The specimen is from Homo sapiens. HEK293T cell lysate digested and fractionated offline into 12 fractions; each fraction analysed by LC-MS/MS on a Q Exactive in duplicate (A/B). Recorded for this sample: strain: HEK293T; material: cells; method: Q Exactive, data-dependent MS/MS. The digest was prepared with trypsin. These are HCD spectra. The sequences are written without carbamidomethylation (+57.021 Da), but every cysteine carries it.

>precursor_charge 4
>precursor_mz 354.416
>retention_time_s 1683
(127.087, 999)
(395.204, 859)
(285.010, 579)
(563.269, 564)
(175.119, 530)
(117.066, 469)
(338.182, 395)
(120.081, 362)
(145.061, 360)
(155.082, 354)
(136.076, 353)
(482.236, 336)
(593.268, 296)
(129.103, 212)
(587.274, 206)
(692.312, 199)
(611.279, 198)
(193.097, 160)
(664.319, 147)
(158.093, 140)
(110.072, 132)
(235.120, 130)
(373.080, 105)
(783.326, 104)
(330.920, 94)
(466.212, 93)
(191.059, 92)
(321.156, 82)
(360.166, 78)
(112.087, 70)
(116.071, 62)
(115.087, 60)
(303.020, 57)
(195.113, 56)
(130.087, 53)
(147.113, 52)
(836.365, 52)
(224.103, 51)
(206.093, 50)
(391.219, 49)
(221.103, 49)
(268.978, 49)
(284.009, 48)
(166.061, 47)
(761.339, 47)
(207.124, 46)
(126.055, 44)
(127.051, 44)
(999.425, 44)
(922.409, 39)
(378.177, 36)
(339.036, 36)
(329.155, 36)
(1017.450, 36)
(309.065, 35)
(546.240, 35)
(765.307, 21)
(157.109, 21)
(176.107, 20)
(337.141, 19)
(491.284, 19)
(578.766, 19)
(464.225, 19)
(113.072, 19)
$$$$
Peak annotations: y(1) = 175.119, y(2) = 338.182, y(3) = 395.204, y(4) = 482.236, y(5) = 611.279, y(7) = 783.326, y(10)++ = 587.274, b(2) = 145.061, y(1)-H2O = 157.109, y(1)-NH3 = 158.093, y(3)-NH3 = 378.177, y(4)-H2O = 464.225, y(5)-H2O = 593.268, y(8)-NH3 = 922.409, y(10)-NH3++ = 578.766, b(2)-H2O = 127.051, b(3)-H2O = 224.103, b(4)-H2O = 321.156, a(2) = 117.066, int(GP-CO) = 127.087, int(GP) = 155.082, int(PP) = 195.113, int(PH-CO) = 207.124, int(PH) = 235.120, int(RGD) = 329.155, int(PHR) = 391.219, int(PHRGD) = 563.269, int(PHRGDE) = 692.312, immonium H = 110.072, immonium R-NH3 = 112.087, immonium Y = 136.076
Best hit: SGPPHRGDESGYR
ID confidence: confident, 99%
Not ruled out: n/a
Formula: C58H87N21O21
Monoisotopic mass: 1413.6385 Da
Explained intensity: 71%
Protein match: Periphilin-1 (PPHLN1, Q8NEY8)
Residues: 73-85
Organism: Homo sapiens
Measured neutral mass: 1413.635 Da
Order not fixed by the main ion series: S1-G2, P4-R6, G7-D8